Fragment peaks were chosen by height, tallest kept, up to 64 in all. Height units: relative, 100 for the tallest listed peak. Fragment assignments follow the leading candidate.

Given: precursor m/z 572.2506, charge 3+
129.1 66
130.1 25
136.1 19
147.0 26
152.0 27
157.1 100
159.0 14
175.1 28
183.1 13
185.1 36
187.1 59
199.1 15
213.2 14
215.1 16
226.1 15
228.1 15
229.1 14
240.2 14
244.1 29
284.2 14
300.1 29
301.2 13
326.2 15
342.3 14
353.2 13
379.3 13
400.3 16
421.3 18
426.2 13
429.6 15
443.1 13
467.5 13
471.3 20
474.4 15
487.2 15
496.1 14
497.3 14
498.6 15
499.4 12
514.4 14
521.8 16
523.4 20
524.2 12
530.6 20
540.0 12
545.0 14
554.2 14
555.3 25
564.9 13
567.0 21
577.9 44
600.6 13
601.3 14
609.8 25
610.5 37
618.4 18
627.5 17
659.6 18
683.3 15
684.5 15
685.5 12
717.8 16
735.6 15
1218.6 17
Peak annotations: 129.1 is y1-H2O, 147.0 is y1, 157.1 is a2, 185.1 is b2, 226.1 is y2-H2O, 244.1 is y2, 300.1 is b3, 400.3 is y3, 471.3 is y4, 496.1 is y8++, 601.3 is y5-NH3, 618.4 is y5, 659.6 is y12-H3PO4++, 1218.6 is y11-H3PO4
Interpretation: ALDVSAS[+79.9663]DEEM[+15.9949]ARPK
Confidence in the match: 60%
Could also be: ALDVS[+79.9663]ASDEEM[+15.9949]ARPK, 40%
Too few site-determining ions to place the modification firmly.
Protein's organism: Mus musculus | Neutral mass: 1713.730 Da

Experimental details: The material is from Mus musculus. Data were collected on Orbitrap Fusion Lumos. Expect fragment mass errors of up to 0.5 m/z.